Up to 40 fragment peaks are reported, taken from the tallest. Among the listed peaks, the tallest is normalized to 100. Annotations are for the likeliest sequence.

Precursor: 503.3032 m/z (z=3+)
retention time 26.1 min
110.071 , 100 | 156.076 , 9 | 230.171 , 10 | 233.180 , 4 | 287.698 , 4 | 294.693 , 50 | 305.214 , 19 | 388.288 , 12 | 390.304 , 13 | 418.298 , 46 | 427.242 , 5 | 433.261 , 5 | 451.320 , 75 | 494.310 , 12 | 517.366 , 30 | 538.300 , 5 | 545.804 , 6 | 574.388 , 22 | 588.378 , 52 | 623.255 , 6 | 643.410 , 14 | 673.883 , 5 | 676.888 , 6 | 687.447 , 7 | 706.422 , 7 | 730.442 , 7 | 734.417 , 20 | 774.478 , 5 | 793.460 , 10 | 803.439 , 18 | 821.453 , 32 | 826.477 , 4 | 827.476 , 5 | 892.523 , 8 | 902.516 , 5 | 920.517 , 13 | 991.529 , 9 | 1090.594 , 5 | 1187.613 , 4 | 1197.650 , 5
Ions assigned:
y1 +K[TMTpro]: 451.320
y2 +H: 588.378
y2 2+: 294.693
y3 +V: 687.447
y4 +S: 774.478
y6 +GC[Carbamidomethyl]: 991.529
y7 +V: 1090.594
y7 2+: 545.804
b1 +[TMTpro]-I: 418.298
b2 +V: 517.366
b3 +G: 574.388
b4 +C[Carbamidomethyl]: 734.417
b5 +S: 821.453
b6 +V: 920.517
b5-H2O: 803.439
b6-H2O: 902.516
a1: 390.304
a4: 706.422
a5: 793.460
a6: 892.523
imm(H): 110.071
tag ion: 305.214
Suggested sequence: [TMTpro]-IVGC[Carbamidomethyl]SVHK[TMTpro], probability 0.99
PTMs: a TMTpro tag on the N-terminus, carbamidomethylation on C4 and a TMTpro tag on K8 | Calculated monoisotopic mass: 1506.8838 Da | Precursor mass error: +2.7 ppm | Share of listed intensity explained: 82% | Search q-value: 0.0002 | Measured neutral mass: 1506.888 Da | Residues whose order the peaks leave open: none

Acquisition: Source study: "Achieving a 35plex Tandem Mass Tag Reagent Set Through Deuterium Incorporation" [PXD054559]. The sample material stems from Homo sapiens. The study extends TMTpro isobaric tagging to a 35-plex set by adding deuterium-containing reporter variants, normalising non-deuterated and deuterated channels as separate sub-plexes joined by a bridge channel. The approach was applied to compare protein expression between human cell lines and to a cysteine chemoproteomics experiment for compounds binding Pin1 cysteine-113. The sample: material: cells. Protease: trypsin. Fragmentation | HCD.